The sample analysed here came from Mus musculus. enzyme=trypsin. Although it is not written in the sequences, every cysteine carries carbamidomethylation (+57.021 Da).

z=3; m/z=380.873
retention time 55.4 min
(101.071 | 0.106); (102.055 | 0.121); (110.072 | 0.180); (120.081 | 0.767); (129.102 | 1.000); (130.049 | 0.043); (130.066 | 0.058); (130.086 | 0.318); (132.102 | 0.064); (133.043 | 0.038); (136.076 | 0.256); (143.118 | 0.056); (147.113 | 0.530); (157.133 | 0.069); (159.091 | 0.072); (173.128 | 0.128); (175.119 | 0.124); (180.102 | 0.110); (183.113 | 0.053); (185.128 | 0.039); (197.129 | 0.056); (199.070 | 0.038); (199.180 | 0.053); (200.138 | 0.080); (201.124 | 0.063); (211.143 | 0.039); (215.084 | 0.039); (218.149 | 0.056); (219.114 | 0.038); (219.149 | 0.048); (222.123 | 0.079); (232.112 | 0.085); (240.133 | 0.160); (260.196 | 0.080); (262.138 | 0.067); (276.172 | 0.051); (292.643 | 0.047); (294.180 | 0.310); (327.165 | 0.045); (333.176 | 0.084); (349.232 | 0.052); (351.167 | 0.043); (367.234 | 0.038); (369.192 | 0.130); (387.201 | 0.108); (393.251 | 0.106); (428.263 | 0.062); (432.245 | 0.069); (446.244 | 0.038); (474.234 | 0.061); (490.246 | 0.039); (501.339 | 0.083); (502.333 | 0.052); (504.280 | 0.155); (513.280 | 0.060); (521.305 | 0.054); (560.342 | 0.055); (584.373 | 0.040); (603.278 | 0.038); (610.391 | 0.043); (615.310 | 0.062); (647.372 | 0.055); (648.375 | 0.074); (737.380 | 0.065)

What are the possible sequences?
1) QKFSEQVFK, probability 99%

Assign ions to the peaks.
ion	m/z
a1	101.071
immonium E	102.055
b2-H2O++	120.081
y1-H2O	129.102
y1-NH3	130.086
y1	147.113
y3++	197.129
b2-NH3	240.133
y2-H2O	276.172
y2	294.180
y6++	369.192
b3-NH3	387.201
y3	393.251
b4-NH3	474.234
y4-NH3	504.280
y4	521.305
b5-NH3	603.278
y6	737.380

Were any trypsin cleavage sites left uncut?
The count is 1, after K2.

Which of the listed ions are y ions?
y1, y2, y3, y4 and y6.

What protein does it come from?
Flotillin-1 (Flot1, O08917), residues 125 to 133 (other genes whose proteins hold it: 1).